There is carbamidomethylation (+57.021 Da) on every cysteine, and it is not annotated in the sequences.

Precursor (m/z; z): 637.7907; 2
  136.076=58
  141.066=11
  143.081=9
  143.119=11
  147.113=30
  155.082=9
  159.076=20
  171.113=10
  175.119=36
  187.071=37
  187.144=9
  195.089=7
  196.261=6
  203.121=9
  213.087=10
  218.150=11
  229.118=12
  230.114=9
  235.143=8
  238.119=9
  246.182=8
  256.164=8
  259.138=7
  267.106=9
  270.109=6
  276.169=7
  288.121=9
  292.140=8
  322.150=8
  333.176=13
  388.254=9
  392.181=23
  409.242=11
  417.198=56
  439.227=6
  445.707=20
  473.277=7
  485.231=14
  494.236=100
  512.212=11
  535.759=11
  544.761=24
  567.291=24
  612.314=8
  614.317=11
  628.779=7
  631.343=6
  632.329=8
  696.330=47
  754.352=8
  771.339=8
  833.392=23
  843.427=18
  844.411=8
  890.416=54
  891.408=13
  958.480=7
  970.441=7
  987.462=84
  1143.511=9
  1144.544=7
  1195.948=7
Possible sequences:
1) ADTPGHEQYTR, 0.99
PTMs: none
Molecular formula: C53H79N17O20
Theoretical neutral mass: 1273.5687 Da
Error: -1.5 ppm
Share of listed intensity explained: 65%
Bonds covered: 9 of 10
From protein: sulfate adenylyltransferase (cysN, Q1LJJ1)
Protein positions: 94-104
Observed mass: 1273.567 Da
Residues the ladder does not order: A1-D2
Peak identities: 175.119 is y1; 276.169 is y2; 439.227 is y3; 567.291 is y4; 696.330 is y5; 833.392 is y6; 417.198 is y6++; 890.416 is y7; 445.707 is y7++; 987.462 is y8; 494.236 is y8++; 544.761 is y9++; 187.071 is b2; 288.121 is b3; 259.138 is y2-NH3; 970.441 is y8-NH3; 485.231 is y8-H2O++; 535.759 is y9-H2O++; 270.109 is b3-H2O; 159.076 is a2; 628.779 is p-H2O++; 155.082 is internal PG; 195.089 is internal GH; 267.106 is internal HE; 292.140 is internal PGH; 136.076 is immonium Y

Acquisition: organism=Cupriavidus metallidurans CH34. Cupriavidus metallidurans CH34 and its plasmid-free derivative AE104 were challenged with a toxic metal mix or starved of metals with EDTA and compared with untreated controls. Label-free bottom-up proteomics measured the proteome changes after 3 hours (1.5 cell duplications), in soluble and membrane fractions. Sample details: medium: Tris-buffered mineral salt medium with sodium gluconate. Digestion was done with trypsin. Which instrument and fragmentation? Orbitrap Exploris 480 and HCD.